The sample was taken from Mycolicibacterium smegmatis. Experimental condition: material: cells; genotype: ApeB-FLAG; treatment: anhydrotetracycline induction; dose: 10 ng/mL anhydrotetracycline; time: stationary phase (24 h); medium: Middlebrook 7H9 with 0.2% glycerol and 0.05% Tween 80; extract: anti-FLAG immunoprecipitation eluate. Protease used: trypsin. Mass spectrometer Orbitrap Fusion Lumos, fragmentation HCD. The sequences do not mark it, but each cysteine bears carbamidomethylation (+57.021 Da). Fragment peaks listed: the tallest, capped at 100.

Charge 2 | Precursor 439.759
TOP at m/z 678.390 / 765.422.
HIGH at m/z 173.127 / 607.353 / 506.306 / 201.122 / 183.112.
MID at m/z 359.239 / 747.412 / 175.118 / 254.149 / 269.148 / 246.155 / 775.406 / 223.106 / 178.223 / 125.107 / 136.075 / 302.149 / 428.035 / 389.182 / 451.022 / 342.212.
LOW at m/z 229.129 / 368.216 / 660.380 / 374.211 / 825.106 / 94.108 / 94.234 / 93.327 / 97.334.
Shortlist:
1) LSATFIAR | very strong
Mods: none; Elemental formula: C40H67N11O11; Monoisotopic mass: 877.5022 Da; From protein: DoxX (MSMEI_3172, I7FDP6); Protein positions: 2-9; Order not fixed by the main ion series: none
Ions assigned: 173.127 is a2, 175.118 is y1, 183.112 is b2-H2O, 201.122 is b2, 229.129 is y2-NH3, 246.155 is y2, 254.149 is b3-H2O, 342.212 is y3-NH3, 359.239 is y3, 374.211 is y7-H2O²⁺, 506.306 is y4, 607.353 is y5, 660.380 is y6-H2O, 678.390 is y6, 747.412 is y7-H2O, 765.422 is y7